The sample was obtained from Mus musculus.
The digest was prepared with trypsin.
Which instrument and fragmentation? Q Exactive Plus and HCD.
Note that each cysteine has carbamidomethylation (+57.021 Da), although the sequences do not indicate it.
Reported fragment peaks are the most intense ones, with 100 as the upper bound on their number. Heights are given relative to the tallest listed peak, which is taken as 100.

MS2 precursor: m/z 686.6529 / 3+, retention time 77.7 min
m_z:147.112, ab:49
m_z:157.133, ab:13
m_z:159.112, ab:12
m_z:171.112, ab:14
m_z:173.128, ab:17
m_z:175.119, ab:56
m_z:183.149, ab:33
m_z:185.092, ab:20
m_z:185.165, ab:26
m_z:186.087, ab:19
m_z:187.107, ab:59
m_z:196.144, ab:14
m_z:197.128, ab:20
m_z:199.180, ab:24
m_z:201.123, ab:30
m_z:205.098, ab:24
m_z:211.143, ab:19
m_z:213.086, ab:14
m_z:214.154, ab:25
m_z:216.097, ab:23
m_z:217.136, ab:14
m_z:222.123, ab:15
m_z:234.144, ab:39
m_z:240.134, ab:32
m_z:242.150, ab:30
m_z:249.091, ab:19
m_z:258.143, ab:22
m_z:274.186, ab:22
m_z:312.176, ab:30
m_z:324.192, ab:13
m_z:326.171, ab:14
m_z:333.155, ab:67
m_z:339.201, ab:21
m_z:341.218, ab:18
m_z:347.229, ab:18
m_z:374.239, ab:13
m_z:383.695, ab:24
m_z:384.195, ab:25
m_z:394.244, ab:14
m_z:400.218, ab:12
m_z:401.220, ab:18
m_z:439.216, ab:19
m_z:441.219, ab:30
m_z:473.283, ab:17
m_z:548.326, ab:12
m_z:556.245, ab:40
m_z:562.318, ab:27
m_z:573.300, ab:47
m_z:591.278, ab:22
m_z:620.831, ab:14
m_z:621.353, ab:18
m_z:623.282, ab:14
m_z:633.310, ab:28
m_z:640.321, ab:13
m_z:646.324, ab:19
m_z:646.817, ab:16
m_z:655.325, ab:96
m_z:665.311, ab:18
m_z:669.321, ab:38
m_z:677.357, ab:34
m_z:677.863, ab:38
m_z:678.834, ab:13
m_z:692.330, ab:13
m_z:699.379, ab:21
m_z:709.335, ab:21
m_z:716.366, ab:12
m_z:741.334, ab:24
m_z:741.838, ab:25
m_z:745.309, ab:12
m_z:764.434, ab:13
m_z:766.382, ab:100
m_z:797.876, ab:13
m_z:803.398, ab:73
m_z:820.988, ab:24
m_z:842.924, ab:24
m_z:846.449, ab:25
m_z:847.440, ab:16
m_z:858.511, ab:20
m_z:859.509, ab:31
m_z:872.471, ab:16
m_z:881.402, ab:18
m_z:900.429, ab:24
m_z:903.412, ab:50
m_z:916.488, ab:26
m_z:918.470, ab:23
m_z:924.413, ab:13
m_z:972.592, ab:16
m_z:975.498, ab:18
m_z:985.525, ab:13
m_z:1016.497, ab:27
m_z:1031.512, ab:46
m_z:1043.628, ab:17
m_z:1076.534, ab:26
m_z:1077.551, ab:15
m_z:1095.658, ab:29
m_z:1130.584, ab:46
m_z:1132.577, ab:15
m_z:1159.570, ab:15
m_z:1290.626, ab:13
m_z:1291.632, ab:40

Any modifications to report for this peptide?
Yes, it carries oxidation on M9.

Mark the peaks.
y1	147.112
y2	234.144
y3	347.229
y5	562.318
y6	699.379
y7	846.449
y8	975.498
y9	1076.534
y11^2+	669.321
y13^2+	741.334
y14^2+	797.876
b2	205.098
b3	333.155
y10-64	1159.570
y13-64^2+	709.335
y13^2+ M+1	741.838

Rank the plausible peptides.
{"FGQMLGSNM[Oxidation]TEFHSQISK": "99%"}
Probably mixed in: GSLDYRPLTTADPIDEHR [z=3] - y1 175.119, b3 258.143, y2 312.176, y3 441.219, y4 556.245, b6 692.330, y6 766.382, b12 1290.626